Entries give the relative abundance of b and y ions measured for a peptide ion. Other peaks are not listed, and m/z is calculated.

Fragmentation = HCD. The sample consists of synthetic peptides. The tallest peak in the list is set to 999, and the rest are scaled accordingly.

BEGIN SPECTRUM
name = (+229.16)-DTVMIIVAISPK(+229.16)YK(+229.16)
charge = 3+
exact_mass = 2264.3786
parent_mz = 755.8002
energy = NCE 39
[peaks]
789.438   999 b5
676.354   919 b4
497.328   729 y4(2+)
540.845   589 y5(2+)
902.522   539 b6
545.313   470 b3
993.650   450 y4
345.197   350 b1
376.276   340 y1
446.245   330 b2
1080.682   330 y5
632.905   210 y7(2+)
1001.590   210 b7
1072.627   210 b8
539.339   200 y2
597.387   200 y6(2+)
682.439   130 y8(2+)
1264.803   130 y7
738.981   120 y9(2+)
1193.766   110 y6
1363.871   70 y8
795.523   50 y10(2+)
896.597   50 y3
861.044   40 y11(2+)
1185.711   40 b9
864.031   30 b12(2+)
1272.744   30 b10
1476.955   30 y9
448.802   10 y3(2+)
945.562   10 b13(2+)
END SPECTRUM

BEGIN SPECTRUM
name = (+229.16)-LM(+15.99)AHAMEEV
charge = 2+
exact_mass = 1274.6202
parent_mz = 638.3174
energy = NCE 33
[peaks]
385.215   999 b5(2+)
515.257   829 b7(2+)
349.696   729 b4(2+)
579.778   689 b8(2+)
450.735   360 b6(2+)
698.386   190 b4
769.423   150 b5
561.327   90 b3
900.463   60 b6
118.086   50 y1
358.158   50 y6(2+)
247.129   40 y2
376.171   40 y3
1029.506   40 b7
507.212   30 y4
343.254   20 b1
490.290   20 b2
715.308   20 y6
578.249   10 y5
END SPECTRUM

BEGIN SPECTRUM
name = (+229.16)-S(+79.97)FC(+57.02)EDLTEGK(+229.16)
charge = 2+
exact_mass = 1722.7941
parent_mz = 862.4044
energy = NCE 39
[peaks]
433.297   999 y2
376.276   869 y1
776.472   539 y5
663.387   470 y4
562.340   370 y3
397.169   240 b1
446.253   230 y6(2+)
891.498   150 y6
1020.541   100 y7
1180.572   90 y8
948.337   60 b5
END SPECTRUM

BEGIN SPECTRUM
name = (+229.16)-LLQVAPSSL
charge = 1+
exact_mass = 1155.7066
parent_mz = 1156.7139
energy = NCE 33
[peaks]
584.397   999 b3
754.502   919 b5
683.465   889 b4
456.338   340 b2
343.254   280 b1
403.219   120 y4
474.256   50 y5
938.587   40 b7
1025.619   40 b8
851.555   10 b6
END SPECTRUM

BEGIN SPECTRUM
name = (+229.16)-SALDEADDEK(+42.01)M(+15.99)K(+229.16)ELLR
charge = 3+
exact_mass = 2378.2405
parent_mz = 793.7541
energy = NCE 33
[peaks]
616.350   999 b4
175.119   829 y1
724.903   589 y9(2+)
667.389   569 y8(2+)
931.457   559 b7
1046.484   559 b8
745.393   410 b5
401.287   330 y3
388.239   320 b2
317.202   300 b1
501.323   270 b3
602.868   210 y7(2+)
882.456   210 y12(2+)
1103.072   200 b15(2+)
816.430   160 b6
444.297   130 y5(2+)
817.935   130 y11(2+)
288.203   110 y2
989.988   110 b13(2+)
1175.526   110 b9
1032.030   70 y15(2+)
530.330   60 y4
782.416   50 y10(2+)
939.969   50 y13(2+)
END SPECTRUM

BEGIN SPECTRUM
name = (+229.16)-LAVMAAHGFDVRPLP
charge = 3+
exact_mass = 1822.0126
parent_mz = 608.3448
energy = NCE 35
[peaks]
786.474   999 b6
715.437   959 b5
581.377   889 y5
900.494   889 y8
644.400   649 b4
513.360   549 b3
519.280   350 y9(2+)
116.071   280 y1
414.291   250 b2
621.829   250 b10(2+)
462.270   220 b7(2+)
843.472   180 y7
490.781   170 b8(2+)
696.404   120 y6
1037.553   120 y9
343.254   100 b1
740.890   70 y14(2+)
482.309   50 y4
749.414   50 b12(2+)
1108.590   50 y10
326.207   40 y3
564.315   40 b9(2+)
END SPECTRUM

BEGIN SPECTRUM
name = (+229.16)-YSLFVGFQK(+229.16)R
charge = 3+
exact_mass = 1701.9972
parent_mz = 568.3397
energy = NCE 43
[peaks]
593.350   999 b3
740.418   749 b4
175.119   669 y1
480.266   589 b2
393.234   340 b1
655.893   300 y9(2+)
864.525   290 y5
896.508   250 b6
764.950   180 b9(2+)
839.486   160 b5
963.594   160 y6
555.835   150 y7(2+)
432.766   120 y5(2+)
1110.662   120 y7
482.301   100 y6(2+)
612.377   90 y8(2+)
807.504   90 y4
266.692   40 y2(2+)
330.721   40 y3(2+)
532.377   40 y2
1043.576   40 b7
1171.635   40 b8
1310.778   40 y9
404.256   30 y4(2+)
660.435   30 y3
1223.746   30 y8
END SPECTRUM

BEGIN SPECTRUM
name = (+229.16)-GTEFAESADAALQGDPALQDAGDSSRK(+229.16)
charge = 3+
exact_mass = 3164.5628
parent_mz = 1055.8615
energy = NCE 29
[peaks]
737.397   999 y12(2+)
475.267   301 y7(2+)
1692.791   233 b15
353.724   192 y4(2+)
1137.526   192 b9
1473.786   192 y12
1279.600   150 b11
864.430   137 b6
376.276   96 y1
949.526   96 y7
1015.029   96 y18(2+)
1208.563   82 b10
1392.684   82 b12
664.350   68 b4
706.441   68 y4
735.387   68 b5
517.282   55 b3
823.421   55 y14(2+)
951.462   55 b7
1064.553   55 y8
1192.612   55 y9
878.489   41 y6
943.992   41 y16(2+)
1022.499   41 b8
1305.696   41 y10
1520.743   41 b13
1645.834   41 y14
653.352   27 y10(2+)
887.450   27 y15(2+)
979.511   27 y17(2+)
1151.577   27 y21(2+)
1251.617   27 y23(2+)
1773.893   27 y15
287.192   14 b1
388.239   14 b2
END SPECTRUM

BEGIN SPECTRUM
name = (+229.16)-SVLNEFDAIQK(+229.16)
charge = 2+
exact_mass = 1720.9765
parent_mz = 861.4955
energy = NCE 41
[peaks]
317.202   999 b1
416.271   779 b2
1034.536   460 b7
376.276   440 y1
504.334   430 y2
529.355   430 b3
643.398   340 b4
688.456   320 y4
772.440   300 b5
617.418   160 y3
1105.573   160 b8
803.482   90 y5
919.509   70 b6
950.551   70 y6
1218.657   40 b9
1079.593   30 y7
1193.636   30 y8
1306.720   20 y9
END SPECTRUM